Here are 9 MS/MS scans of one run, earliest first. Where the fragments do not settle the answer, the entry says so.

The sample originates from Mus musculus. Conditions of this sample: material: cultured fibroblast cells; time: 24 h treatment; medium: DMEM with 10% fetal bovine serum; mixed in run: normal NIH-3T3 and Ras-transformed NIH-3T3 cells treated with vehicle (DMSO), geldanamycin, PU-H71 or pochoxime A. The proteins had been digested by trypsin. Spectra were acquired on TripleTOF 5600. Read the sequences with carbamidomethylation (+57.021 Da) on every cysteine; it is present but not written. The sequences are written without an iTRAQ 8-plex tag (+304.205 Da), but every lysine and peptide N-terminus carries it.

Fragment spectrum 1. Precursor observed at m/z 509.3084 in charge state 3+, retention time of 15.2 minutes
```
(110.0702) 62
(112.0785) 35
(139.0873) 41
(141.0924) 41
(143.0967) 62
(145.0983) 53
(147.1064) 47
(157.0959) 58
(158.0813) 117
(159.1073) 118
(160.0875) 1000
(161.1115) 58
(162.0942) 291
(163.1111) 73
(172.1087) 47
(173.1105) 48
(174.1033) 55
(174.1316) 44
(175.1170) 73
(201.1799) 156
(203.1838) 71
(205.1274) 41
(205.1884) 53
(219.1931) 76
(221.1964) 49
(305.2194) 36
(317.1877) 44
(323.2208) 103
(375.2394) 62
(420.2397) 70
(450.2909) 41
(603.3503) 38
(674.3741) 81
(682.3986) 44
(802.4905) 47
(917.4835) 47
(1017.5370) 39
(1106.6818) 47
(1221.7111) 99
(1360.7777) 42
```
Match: DKAVESLR, probable, 90%
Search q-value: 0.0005
Peak annotations: 175.1170 -> y1, 375.2394 -> y3, 420.2397 -> b1, 603.3503 -> y5, 674.3741 -> y6, 1106.6818 -> y7, 1221.7111 -> b6-NH3

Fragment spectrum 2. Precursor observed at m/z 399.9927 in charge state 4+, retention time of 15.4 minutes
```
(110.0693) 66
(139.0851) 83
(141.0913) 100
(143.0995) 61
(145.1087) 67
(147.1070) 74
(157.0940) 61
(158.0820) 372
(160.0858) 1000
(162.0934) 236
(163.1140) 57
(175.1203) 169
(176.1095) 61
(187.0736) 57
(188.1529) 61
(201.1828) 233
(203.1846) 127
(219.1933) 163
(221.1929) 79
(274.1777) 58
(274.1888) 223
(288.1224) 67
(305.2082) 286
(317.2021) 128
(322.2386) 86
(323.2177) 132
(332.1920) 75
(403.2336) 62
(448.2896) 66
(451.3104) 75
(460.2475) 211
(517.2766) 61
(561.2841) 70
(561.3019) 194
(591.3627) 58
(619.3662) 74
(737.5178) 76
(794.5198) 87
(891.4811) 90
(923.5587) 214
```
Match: KGEITGEVR, possible, 50% / KGELTGEVR, possible, 50%
Peak annotations for the leading candidate: 175.1203 -> y1, 274.1888 -> y2, 288.1224 -> int TGE, 403.2336 -> y3, 460.2475 -> y4, 561.3019 -> y5, 737.5178 -> b1

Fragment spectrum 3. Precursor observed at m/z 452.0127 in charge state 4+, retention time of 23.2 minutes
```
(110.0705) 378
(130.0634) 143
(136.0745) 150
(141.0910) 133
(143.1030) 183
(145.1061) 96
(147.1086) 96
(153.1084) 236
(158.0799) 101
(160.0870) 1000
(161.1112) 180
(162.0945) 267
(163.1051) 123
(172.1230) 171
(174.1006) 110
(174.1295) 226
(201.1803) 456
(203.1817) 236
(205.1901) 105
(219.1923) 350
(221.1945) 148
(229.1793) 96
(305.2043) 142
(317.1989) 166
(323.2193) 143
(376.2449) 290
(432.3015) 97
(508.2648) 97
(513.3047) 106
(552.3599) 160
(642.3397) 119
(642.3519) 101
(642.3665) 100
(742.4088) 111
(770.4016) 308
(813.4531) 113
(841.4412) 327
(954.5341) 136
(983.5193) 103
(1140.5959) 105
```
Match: AHEQALADLTK, confident, 99%
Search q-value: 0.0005
Peak annotations: 110.0705 -> immonium H, 376.2449 -> b1, 513.3047 -> b2, 552.3599 -> y2, 642.3519 -> b3, 742.4088 -> a4, 770.4016 -> b4, 841.4412 -> b5, 954.5341 -> b6, 1140.5959 -> b8

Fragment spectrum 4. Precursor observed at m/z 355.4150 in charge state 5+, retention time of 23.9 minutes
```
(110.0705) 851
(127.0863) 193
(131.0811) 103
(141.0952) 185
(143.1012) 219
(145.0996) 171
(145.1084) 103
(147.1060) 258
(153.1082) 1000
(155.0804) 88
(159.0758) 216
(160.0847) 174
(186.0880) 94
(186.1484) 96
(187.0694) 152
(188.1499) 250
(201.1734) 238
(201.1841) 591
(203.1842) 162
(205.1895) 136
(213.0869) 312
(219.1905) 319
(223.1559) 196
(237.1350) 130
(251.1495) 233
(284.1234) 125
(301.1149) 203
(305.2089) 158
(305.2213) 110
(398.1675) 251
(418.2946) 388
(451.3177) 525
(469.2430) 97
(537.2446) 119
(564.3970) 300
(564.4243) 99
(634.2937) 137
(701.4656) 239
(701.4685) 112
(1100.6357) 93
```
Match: ITGPDANVHLK, confident, 99%
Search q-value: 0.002
Protein match: AHNAK nucleoprotein (Ahnak, E9Q616)
Residues: 4694-4704
Protein's organism: Mus musculus
Peak annotations: 110.0705 -> immonium H, 284.1234 -> int PDA, 301.1149 -> int DAN, 398.1675 -> int PDAN, 418.2946 -> b1, 451.3177 -> y1, 564.3970 -> y2, 634.2937 -> int PDANVH, 701.4656 -> y3, 1100.6357 -> y7

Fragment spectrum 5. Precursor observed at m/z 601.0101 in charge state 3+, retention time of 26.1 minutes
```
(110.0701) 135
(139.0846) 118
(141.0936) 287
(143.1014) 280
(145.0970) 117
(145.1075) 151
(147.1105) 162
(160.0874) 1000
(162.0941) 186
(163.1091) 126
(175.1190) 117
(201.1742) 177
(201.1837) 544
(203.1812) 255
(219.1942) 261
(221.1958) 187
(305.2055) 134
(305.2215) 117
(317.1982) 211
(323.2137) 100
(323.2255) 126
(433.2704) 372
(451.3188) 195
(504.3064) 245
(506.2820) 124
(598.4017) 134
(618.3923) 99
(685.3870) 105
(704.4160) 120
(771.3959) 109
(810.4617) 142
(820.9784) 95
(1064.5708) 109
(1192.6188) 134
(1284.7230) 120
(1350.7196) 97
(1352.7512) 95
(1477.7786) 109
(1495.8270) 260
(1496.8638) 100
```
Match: QAISMRPDFK, confident, 99%
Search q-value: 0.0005
Protein match: Protein O-mannosyl-transferase TMTC3 (Tmtc3, Q8BRH0)
Residues: 559-568
Protein's organism: Mus musculus
Peak annotations: 433.2704 -> b1, 451.3188 -> y1, 504.3064 -> b2, 704.4160 -> b4, 810.4617 -> y4, 1350.7196 -> b9

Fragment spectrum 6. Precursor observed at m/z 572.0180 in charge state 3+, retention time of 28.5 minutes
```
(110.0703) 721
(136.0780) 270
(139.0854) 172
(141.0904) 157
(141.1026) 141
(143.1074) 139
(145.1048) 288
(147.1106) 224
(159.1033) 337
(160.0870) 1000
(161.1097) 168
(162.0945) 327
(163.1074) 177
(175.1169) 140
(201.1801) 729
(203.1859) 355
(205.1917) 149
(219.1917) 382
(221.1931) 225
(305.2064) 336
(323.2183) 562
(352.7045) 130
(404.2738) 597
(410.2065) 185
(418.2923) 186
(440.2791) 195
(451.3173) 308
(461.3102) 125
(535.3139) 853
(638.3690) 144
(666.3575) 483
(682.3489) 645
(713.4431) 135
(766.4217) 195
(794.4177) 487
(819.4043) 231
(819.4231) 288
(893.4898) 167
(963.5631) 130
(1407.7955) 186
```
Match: RQDLFIVSK, probable, 90%
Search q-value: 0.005
Protein match: Aldo-keto reductase family 1 member B1 (Akr1b1, P45376)
Residues: 70-78
Protein's organism: Mus musculus
Peak annotations: 352.7045 -> b3++, 440.2791 -> y5-H2O++, 451.3173 -> y1, 461.3102 -> b1

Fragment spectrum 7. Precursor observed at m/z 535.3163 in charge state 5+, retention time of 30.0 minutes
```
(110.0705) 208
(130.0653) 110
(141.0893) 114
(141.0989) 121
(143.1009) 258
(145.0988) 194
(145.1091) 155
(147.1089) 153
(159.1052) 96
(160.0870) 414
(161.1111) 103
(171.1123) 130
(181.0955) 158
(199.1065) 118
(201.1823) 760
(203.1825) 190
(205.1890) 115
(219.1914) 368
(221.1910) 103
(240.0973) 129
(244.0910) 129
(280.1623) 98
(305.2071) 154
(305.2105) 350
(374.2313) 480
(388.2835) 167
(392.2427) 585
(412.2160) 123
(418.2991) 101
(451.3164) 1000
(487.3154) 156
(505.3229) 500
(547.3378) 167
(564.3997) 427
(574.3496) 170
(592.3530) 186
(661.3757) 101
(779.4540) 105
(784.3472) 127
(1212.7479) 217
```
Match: SLSSTKPTVNEQDLLK, probable, 90%
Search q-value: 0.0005
Protein match: Vacuolar protein sorting-associated protein 4B (Vps4b, P46467)
Residues: 417-432
Protein's organism: Mus musculus
Peak annotations: 305.2105 -> intact tag, 392.2427 -> b1, 412.2160 -> int PTVN, 451.3164 -> y1, 487.3154 -> b2-H2O, 505.3229 -> b2, 564.3997 -> y2, 574.3496 -> b3-H2O, 592.3530 -> b3, 661.3757 -> b4-H2O, 1212.7479 -> b6

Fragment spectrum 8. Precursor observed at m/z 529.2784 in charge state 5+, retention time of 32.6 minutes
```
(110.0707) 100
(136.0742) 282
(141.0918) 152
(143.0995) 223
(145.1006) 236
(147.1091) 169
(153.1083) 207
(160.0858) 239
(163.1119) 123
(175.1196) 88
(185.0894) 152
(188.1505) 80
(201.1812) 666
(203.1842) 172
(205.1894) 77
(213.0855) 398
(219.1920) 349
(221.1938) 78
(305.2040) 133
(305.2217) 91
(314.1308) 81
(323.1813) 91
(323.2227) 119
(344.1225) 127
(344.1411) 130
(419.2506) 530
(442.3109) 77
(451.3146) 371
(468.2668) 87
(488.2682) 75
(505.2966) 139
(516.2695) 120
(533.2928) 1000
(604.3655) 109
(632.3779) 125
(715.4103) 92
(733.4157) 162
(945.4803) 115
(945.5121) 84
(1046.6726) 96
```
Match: NNVTPDMMEEMYKK, confident, 99%
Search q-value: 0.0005
Protein match: Large ribosomal subunit protein uL18 (Rpl5, P47962)
Residues: 229-242
Protein's organism: Mus musculus
Peak annotations: 136.0742 -> immonium Y, 185.0894 -> int PD-CO, 213.0855 -> int PD, 314.1308 -> int TPD, 344.1225 -> int PDM, 419.2506 -> b1, 442.3109 -> y2++, 451.3146 -> y1, 505.2966 -> a2, 516.2695 -> b2-NH3, 533.2928 -> b2, 604.3655 -> a3, 715.4103 -> b4-H2O, 733.4157 -> b4, 945.4803 -> b6, 1046.6726 -> y3

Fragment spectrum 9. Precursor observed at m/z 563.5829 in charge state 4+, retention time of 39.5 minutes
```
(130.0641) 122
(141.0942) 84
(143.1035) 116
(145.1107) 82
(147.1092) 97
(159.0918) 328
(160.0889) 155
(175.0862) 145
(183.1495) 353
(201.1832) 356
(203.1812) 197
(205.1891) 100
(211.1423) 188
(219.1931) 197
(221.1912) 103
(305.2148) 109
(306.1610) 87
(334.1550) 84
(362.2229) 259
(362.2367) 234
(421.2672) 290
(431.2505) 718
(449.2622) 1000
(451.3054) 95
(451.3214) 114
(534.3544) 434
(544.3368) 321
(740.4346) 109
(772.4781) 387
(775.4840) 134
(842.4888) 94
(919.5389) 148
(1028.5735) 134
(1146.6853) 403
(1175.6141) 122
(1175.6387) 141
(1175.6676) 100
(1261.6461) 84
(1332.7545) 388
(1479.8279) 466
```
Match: GSIPIFWSQRPNLK, confident, 99%
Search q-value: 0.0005
Protein match: Phosphatidylinositol-3-phosphatase SAC1 (Sacm1l, Q9EP69)
Residues: 258-271
Protein's organism: Mus musculus
Peak annotations: 159.0918 -> immonium W, 183.1495 -> int IP-CO, 211.1423 -> int IP, 334.1550 -> int FW, 362.2367 -> b1, 421.2672 -> a2, 431.2505 -> b2-H2O, 449.2622 -> b2, 451.3214 -> y1, 534.3544 -> a3, 544.3368 -> b3-H2O, 740.4346 -> y9++, 772.4781 -> b5, 775.4840 -> y4, 919.5389 -> b6, 1146.6853 -> y7, 1332.7545 -> y8, 1479.8279 -> y9